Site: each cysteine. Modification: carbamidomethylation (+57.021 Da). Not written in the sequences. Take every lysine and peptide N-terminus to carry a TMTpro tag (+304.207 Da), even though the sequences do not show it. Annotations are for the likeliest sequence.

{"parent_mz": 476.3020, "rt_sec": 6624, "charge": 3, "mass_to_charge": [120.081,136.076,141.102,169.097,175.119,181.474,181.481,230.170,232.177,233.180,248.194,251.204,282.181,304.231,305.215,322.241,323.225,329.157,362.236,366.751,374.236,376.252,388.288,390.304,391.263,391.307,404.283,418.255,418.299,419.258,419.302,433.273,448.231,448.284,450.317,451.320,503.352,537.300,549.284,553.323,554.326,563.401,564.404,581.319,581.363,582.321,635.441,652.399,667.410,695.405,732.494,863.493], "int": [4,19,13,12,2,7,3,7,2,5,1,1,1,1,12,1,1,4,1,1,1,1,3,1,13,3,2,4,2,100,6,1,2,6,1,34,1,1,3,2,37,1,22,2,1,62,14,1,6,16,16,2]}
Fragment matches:
* 136.076 = immonium Y
* 141.102 = internal PA-CO
* 169.097 = internal PA
* 282.181 = internal LPA
* 305.215 = cleaved tag
* 366.751 = y4++
* 391.263 = a1
* 419.258 = b1
* 451.320 = y1
* 554.326 = a2
* 564.404 = y2
* 582.321 = b2
* 635.441 = y3
* 667.410 = a3
* 695.405 = b3
* 732.494 = y4
* 863.493 = b5
Proposed sequence: NYLPALK
Certainty: near certain, 98%
Close rivals: n/a
Modified residues: only the fixed ones
Explained intensity: 81%
Backbone bonds with an ion: 6 of 6

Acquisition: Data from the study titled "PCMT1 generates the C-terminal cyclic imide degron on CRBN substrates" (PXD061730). The study covers Homo sapiens and Mus musculus. Recorded for this sample: run type: fraction series; material: hippocampus; tmt channels: wild type and Crbn knockout mice (4 each); fraction: 7. Digest: trypsin. For these measurements the instrument was Orbitrap Eclipse and fragmentation was done by HCD.